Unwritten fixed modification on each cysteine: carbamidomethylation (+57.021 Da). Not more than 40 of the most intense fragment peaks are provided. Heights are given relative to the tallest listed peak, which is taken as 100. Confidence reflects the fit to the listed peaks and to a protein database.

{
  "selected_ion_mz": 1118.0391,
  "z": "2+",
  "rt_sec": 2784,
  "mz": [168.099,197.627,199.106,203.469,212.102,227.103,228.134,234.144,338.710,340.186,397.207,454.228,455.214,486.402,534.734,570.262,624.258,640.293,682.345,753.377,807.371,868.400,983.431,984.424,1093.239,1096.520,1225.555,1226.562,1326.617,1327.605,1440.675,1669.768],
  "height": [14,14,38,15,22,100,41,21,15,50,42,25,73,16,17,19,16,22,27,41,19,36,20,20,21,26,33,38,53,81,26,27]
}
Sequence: INPELDNLTEIDDLNEYSK [0.99]
Mods: none
Molecular formula: C96H151N23O38
Calculated monoisotopic mass: 2234.0590 Da
Mass error: +2.1 ppm
Bond coverage: 11 of 18
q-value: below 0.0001
Protein match: Protein MON2 (MON2, P48563)
Organism: Saccharomyces cerevisiae
Observed mass: 2234.064 Da
Residues whose order the peaks leave open: I1-N2, P3-E4, L5-D6, N7-T9, N15-E16, S18-K19
Peaks accounted for:
  455.214 internal-PELD
  340.186 internal-PEL
  397.207 y3
  753.377 y6
  228.134 b2
  1226.562 y10 iso1
  868.400 y7
  1225.555 y10
  682.345 b6
  1096.520 y9
  454.228 b4
  640.293 y5
  234.144 y2
  983.431 y8

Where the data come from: The biological source of the sample is Saccharomyces cerevisiae. Conditions of this sample: method: Orbitrap Fusion Lumos, C-terminal FLAG tag dataset. Proteolysis was carried out with trypsin.